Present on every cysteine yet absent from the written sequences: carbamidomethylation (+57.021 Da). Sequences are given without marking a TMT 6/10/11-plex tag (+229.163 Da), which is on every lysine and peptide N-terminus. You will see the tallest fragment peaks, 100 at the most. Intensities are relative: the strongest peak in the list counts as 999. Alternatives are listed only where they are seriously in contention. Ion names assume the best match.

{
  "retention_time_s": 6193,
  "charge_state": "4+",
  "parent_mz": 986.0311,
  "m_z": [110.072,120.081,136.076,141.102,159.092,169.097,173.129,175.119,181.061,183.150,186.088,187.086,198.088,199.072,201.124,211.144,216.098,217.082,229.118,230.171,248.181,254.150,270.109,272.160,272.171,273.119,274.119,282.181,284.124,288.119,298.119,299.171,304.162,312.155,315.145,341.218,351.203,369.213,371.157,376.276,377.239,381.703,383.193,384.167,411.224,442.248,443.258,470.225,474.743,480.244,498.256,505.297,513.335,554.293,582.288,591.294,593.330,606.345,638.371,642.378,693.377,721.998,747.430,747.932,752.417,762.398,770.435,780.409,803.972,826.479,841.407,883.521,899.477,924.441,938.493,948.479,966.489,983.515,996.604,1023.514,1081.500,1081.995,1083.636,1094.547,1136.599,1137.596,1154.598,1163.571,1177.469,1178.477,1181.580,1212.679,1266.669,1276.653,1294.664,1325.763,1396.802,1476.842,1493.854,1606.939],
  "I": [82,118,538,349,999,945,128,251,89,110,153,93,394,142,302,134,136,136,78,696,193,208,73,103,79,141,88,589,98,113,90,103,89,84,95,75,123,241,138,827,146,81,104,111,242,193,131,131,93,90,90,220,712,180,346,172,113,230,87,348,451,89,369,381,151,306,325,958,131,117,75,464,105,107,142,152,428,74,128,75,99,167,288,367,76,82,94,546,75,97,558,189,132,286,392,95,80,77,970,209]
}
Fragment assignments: y1 +K = 376.276, y2 +H = 513.335, y3 +E = 642.378, y4 +Q = 770.435, y5 +L = 883.521, y6 +I = 996.604, y7 +S = 1083.636, y8 +E = 1212.679, y9 +L = 1325.763, y10 +A = 1396.802, y11 +P = 1493.854, y11++ = 747.430, y12 +L = 1606.939, y12++ = 803.972, b1 +F = 377.239, b2 +Q = 505.297, b3 +T = 606.345, b4 +S = 693.377, b5 +S = 780.409, b6 +W = 966.489, b7 +Q = 1094.547, b8 +S = 1181.580, b9 +L = 1294.664, b5-H2O = 762.398, b6-H2O = 948.479, b8-H2O = 1163.571, b9-H2O = 1276.653, a5 = 752.417, a6 = 938.493, a9 = 1266.669, internal PA-CO = 141.102, internal PA = 169.097, internal SL-CO = 173.129, internal LP-CO = 183.150, internal GQ = 186.088, internal QS-H2O = 198.088, internal SE-H2O = 199.072, internal SL = 201.124, internal LP = 211.144, internal QS = 216.098, internal SE = 217.082, internal ALS-H2O = 254.150, internal SEA-H2O = 270.109, internal ALS = 272.160, internal SGQ = 273.119, internal SW = 274.119, internal LPA = 282.181, internal SEA = 288.119, internal WQ = 315.145, internal SLPA = 369.213, internal PALE = 411.224, internal PALES = 498.256, internal PALSGQ = 554.293, imm H = 110.072, imm F = 120.081, imm W = 159.092, tag ion = 230.171, y11++ isotope = 747.932
Call: FQTSSWQSLPALSGQSEATVLPALESILQEHK
ID confidence: 0.99
Mods: only the fixed ones
Chemical formula: C171[13C]8H284N42[15N]2O55
Precursor error: -0.9 ppm
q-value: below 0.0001
Protein match: Carboxysome assembly protein CcmM (ccmM, Q03513)
Neutral mass: 3940.095 Da

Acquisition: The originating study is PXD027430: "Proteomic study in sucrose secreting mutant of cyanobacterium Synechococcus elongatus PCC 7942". Source species: Synechococcus elongatus PCC 7942 = FACHB-805. Experimental condition: strain: PCC 7942. The peptides come from proteins digested with trypsin. Note that the instrument was Q Exactive HF.